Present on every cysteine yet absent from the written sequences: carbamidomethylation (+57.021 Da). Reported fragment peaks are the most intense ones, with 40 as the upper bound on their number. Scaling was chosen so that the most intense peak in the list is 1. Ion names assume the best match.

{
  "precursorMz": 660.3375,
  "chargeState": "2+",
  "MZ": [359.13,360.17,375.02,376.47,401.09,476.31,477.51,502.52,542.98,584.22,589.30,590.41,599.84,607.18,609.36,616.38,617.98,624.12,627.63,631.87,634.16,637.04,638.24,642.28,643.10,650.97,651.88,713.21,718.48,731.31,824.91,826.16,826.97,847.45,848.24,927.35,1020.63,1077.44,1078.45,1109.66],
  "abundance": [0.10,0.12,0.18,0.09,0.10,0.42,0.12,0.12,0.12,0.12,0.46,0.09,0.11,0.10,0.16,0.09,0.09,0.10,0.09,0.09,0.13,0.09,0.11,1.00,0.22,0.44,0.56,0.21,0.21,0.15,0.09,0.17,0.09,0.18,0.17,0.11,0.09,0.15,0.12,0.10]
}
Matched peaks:
mz,ion
375.02,y3
476.31,y4
589.30,y5
718.48,y6
847.45,y7
1077.44,y9
731.31,b6
584.22,b5-H2O
713.21,b6-H2O
927.35,b8-H2O
650.97,precursor-H2O++
590.41,y5 13C
1078.45,y9 13C
Peptide matches:
* ELTEEELTSIR	0.99
Modified residues: none | Molecular formula: C55H94N14O23 | Calculated mass: 1318.6616 Da | Matched intensity: 39% | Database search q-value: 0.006 | Protein match: 30S ribosomal protein S13, chloroplastic (KP509_05G059300, A0A8T2UUS1) | Position in protein: 85-95 | Protein's organism: Ceratopteris richardii | Measured neutral mass: 1318.660 Da | Order taken from the database: E1-L2, T3-E4, S9-R11

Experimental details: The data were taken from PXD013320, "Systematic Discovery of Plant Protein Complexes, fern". Sample source (organism): Ceratopteris richardii. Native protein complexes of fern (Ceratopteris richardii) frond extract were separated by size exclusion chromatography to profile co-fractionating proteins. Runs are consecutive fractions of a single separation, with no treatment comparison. Sample conditions: run type: fraction series; material: frond extract; extract: native extract, size exclusion chromatography. Peptides were generated by digestion with trypsin. The instrument was Orbitrap Fusion. Fragment masses are of low resolution, good to about 0.5 m/z.